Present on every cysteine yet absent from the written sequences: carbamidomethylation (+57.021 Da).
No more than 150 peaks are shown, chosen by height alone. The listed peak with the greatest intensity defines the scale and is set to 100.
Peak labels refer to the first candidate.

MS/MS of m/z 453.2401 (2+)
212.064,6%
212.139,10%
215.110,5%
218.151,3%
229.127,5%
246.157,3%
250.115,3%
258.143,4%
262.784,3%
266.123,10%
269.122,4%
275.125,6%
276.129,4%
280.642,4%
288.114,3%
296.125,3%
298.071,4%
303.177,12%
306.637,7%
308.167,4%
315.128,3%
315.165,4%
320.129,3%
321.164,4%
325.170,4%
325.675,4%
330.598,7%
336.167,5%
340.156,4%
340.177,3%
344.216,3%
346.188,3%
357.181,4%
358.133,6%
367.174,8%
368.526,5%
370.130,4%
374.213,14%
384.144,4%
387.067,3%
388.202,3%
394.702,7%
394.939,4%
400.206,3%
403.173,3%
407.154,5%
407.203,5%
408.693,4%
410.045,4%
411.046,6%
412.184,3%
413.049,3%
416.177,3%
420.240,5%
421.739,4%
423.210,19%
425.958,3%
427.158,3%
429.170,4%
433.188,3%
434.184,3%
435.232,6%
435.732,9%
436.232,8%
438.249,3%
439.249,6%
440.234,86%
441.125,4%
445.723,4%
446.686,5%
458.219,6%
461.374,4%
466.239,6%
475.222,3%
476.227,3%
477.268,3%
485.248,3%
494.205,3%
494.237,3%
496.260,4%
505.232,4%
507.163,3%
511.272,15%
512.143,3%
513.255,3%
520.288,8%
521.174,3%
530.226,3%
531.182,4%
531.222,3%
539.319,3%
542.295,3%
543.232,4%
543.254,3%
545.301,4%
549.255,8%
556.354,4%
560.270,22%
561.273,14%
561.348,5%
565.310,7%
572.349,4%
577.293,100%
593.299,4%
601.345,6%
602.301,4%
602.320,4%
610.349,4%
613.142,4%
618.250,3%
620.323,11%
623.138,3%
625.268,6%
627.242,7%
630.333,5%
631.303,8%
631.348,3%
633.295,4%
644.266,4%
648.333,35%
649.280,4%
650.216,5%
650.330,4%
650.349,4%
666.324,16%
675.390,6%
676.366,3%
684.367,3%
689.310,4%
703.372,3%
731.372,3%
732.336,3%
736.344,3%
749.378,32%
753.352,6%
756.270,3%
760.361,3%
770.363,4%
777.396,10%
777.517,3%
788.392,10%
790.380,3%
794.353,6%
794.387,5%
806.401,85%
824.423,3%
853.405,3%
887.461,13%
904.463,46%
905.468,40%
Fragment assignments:
mz,ion
303.177,y2
440.234,y3
577.293,y4
648.333,y5
749.378,y6
806.401,y7
258.143,b3
466.239,b5
423.210,y3-NH3
560.270,y4-NH3
631.303,y5-NH3
731.372,y6-H2O
788.392,y7-H2O
394.702,y7-H2O++
905.468,parent
266.123,int HQ
275.125,int HH
367.174,int GTAH
561.273,y4-NH3 isotope
Candidate peptides:
- VGTAHHQR | 99%
PTMs: none; Elemental formula: C37H60N16O11; Theoretical neutral mass: 904.4627 Da; Precursor mass error: +3.2 ppm; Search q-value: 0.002; Taxon: Caulobacter vibrioides; Specificity: one end was not made by the enzyme

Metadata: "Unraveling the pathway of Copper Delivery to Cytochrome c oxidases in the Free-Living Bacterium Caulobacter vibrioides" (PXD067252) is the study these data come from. The sample is from Caulobacter vibrioides NA1000. The sample: strain: NA1000; material: whole cells. Protein digestion was performed with trypsin. Data acquired on timsTOF Pro.